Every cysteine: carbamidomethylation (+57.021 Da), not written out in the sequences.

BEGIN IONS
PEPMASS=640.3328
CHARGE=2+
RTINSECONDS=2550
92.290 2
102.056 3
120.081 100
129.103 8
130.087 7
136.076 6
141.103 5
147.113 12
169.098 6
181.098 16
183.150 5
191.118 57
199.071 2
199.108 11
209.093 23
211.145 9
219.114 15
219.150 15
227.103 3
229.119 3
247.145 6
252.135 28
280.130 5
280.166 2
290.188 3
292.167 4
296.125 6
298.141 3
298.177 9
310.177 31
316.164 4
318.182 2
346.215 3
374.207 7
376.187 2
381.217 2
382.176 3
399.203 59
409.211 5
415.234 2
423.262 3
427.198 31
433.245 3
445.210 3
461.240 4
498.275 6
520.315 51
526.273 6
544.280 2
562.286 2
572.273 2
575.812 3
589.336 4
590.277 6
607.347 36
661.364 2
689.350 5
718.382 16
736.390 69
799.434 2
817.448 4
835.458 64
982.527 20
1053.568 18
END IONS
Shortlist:
* EPAFVESPLYK (prob. 99%)
Elemental formula: C61H90N12O18
Theoretical neutral mass: 1278.6496 Da
Precursor mass error: +1.1 ppm
Bond coverage: 10 of 10
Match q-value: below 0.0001
Observed mass: 1278.651 Da
Stretches of unproven order: none
Annotation: 102.056 -> a1 | 120.081 -> F immonium | 129.103 -> y1-H2O | 130.087 -> y1-NH3 | 136.076 -> Y immonium | 141.103 -> internal PA-CO | 147.113 -> y1 | 169.098 -> internal PA | 183.150 -> internal PL-CO | 191.118 -> internal AF-CO | 199.108 -> a2 | 209.093 -> b2-H2O | 211.145 -> internal PL | 219.114 -> internal AF | 219.150 -> internal FV-CO | 227.103 -> b2 | 229.119 -> internal VE | 247.145 -> internal FV | 280.130 -> b3-H2O | 280.166 -> internal SPL-H2O | 292.167 -> y2-H2O | 298.141 -> b3 | 298.177 -> internal SPL | 310.177 -> y2 | 316.164 -> internal PAF | 318.182 -> internal AFV | 374.207 -> internal PLY | 376.187 -> internal FVE | 415.234 -> internal PAFV | 423.262 -> y3 | 427.198 -> b4-H2O | 445.210 -> b4 | 461.240 -> internal SPLY | 520.315 -> y4 | 526.273 -> b5-H2O | 544.280 -> b5 | 575.812 -> y10(2+) | 589.336 -> y5-H2O | 607.347 -> y5 | 718.382 -> y6-H2O | 736.390 -> y6 | 817.448 -> y7-H2O | 835.458 -> y7 | 982.527 -> y8 | 1053.568 -> y9

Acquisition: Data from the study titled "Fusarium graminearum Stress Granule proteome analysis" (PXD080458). Origin (species): Fusarium graminearum. The digesting enzyme was trypsin. Spectra were acquired on Q Exactive.